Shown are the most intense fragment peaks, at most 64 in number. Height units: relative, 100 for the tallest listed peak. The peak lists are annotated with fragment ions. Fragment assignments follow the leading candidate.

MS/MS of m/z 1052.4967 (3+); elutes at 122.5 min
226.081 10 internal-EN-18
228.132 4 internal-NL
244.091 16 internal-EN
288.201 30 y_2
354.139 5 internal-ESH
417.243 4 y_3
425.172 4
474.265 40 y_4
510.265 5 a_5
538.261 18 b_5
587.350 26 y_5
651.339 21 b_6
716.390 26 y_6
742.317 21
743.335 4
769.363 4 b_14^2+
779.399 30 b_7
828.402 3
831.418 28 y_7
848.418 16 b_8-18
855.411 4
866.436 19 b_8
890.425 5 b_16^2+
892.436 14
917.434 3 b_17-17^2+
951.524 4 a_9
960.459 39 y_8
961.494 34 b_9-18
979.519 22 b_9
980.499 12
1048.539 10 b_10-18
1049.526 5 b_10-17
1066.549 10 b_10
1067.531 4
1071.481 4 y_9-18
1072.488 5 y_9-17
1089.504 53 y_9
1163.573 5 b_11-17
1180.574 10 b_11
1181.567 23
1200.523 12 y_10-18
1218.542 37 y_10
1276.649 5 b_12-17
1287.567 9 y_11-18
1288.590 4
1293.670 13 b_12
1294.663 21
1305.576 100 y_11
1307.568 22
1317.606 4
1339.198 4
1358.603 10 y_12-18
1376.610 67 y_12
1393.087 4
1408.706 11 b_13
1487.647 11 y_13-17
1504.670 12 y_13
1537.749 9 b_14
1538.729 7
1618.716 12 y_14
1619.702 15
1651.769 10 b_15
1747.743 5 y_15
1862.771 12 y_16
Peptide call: IAESHLQSISNLN(deam)ENQASEEEDELGELR - 55% or IAESHLQSISN(deam)LNENQASEEEDELGELR - 40%
Positional isomers that this scan does not fully resolve.
Observed mass: 3154.468 Da

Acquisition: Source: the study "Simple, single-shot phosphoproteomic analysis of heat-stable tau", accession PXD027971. The study's record names Macaca mulatta and Rattus norvegicus. The sample: material: dorsolateral prefrontal cortex; time: 15.5 years of age; age group: young; extract: heat-stable fraction, total lysate (unenriched). Peptides were produced with trypsin as the protease. Acquisition instrument: Q Exactive.